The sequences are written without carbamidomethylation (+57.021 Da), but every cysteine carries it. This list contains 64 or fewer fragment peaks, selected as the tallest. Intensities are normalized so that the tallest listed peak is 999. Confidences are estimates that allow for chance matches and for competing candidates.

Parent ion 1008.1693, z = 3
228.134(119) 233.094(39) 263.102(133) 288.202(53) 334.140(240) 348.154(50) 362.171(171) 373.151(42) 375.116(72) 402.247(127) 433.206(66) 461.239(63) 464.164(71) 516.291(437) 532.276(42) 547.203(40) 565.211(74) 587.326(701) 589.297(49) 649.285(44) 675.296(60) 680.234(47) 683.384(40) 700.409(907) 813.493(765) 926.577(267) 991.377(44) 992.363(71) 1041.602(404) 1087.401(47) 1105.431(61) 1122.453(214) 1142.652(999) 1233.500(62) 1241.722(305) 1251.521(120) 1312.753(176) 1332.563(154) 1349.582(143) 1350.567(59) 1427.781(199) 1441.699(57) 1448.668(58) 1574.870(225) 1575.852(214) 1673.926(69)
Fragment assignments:
int NI: 228.134
b2: 233.094
int FD: 263.102
y2: 288.202
int FDA: 334.140
int VFD: 362.171
b3-H2O: 375.116
y3: 402.247
int VFDA: 433.206
int VVFD: 461.239
b4: 464.164
y4: 516.291
b5-H2O: 547.203
b5: 565.211
y5: 587.326
b6: 680.234
y6-NH3: 683.384
y6: 700.409
y7: 813.493
y8: 926.577
y9: 1041.602
b10-NH3: 1105.431
b10: 1122.453
y10: 1142.652
b11-NH3: 1233.500
y11: 1241.722
y12: 1312.753
b12-NH3: 1332.563
b12: 1349.582
y13: 1427.781
y14: 1574.870
y15: 1673.926
Best candidate: MTCATDTNNIQVVFDAVTDIIIANNLR
Assignment confidence: firm, 99%
Mods: only the fixed ones
Matched intensity: 89%
Protein's organism: Mus musculus
Peptide ends: one end was not made by the enzyme
Stretches of unproven order: M1-T2, C3-A4, T7-I10, Q11-V12, L26-R27

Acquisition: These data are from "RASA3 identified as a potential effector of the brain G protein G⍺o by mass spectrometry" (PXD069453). The sample was obtained from Mus musculus. Sample details: material: whole brain lysate immunoprecipitate; treatment: anti-Gαo IP, GTPγS; dose: 100 µM nucleotide; extract: gel plug in-gel tryptic digest. The digest was prepared with trypsin. Acquired on Q Exactive Plus.